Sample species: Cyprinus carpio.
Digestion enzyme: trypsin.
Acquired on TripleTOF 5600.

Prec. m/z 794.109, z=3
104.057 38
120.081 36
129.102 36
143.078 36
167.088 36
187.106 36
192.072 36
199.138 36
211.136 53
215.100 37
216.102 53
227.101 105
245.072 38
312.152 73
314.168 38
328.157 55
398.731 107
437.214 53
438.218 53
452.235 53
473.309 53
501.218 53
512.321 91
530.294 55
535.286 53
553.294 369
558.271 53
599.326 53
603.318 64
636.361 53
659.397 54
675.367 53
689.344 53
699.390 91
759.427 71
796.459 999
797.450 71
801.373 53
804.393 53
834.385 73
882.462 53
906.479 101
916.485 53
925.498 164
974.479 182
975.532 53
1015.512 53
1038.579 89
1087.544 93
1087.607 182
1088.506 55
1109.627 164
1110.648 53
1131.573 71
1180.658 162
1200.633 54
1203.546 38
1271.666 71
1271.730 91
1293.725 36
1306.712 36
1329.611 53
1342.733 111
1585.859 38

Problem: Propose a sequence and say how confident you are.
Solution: GLKNVFDEAILAALEPPETKPK
Estimated probability: 99%

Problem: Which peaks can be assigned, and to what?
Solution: 473.309: y4, 699.390: y6, 796.459: y7, 398.731: y7^2+, 925.498: y8, 1038.579: y9, 1109.627: y10, 1180.658: y11, 1293.725: y12, 512.321: b5, 659.397: b6, 452.235: b8^2+, 974.479: b9, 636.361: b12^2+, 1342.733: b13, 129.102: y1-18, 975.532: y18-18^2+, 535.286: b10-18^2+, 227.101: int(EP), 120.081: imm F

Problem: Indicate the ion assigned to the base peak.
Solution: For m/z 796.459, the assignment is y7: the last 7 residues (PPETKPK), charge 1+.

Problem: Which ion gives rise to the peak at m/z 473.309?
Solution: The peak at m/z 473.309 is y4: the last 4 residues (TKPK), charge 1+.